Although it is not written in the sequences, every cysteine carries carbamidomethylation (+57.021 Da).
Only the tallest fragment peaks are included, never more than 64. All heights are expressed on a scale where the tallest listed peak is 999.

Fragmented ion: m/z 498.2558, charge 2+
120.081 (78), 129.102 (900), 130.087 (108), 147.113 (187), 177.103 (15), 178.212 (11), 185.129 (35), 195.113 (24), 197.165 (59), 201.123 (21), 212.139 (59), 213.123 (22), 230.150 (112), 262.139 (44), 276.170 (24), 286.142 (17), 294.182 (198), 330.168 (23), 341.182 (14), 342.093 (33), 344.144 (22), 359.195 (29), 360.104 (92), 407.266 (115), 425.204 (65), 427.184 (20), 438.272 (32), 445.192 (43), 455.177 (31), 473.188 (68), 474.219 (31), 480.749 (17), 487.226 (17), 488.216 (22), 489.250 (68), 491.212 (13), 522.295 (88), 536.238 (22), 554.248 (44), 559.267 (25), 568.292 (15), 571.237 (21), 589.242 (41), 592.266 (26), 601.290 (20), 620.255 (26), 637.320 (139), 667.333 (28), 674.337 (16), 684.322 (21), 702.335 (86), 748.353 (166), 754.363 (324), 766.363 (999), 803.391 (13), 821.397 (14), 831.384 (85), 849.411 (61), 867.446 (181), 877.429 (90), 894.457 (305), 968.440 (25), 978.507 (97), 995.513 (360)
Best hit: TKEDDLFK
P(correct): 99%
Mods: none
Theoretical neutral mass: 994.4971 Da
Cleavages seen: 7 of 7
Ion assignments: y1 (147.11), y2 (294.18), y3 (407.27), y4 (522.30), y5 (637.32), y6 (766.36), y7 (894.46), b2 (230.15), b3 (359.20), b4 (474.22), b5 (589.24), b6 (702.34), b7 2+ (425.20), y1-H2O (129.10), y1-NH3 (130.09), y2-H2O (276.17), y6-H2O (748.35), y7-NH3 (877.43), b2-H2O (212.14), b2-NH3 (213.12), b3-H2O (341.18), b5-H2O (571.24), b6-H2O (684.32), b7-H2O (831.38), a6 (674.34), precursor-H2O 2+ (489.25), precursor (995.51), internal-EDD-H2O (342.09), internal-DDL (344.14), internal-EDD (360.10), internal-EDDL (473.19), internal-DDLF (491.21), immonium F (120.08)

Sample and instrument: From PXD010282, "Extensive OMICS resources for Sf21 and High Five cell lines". Species in the dataset: Spodoptera frugiperda and Trichoplusia ni. Recorded for this sample: strain: High Five; material: cells; extract: tryptic peptides, high pH reversed-phase prefractionated; method: MaxQuant Andromeda peak list, HCD FTMS. The protease used was trypsin. The software merged each recognised isotope cluster into one peak at charge 1.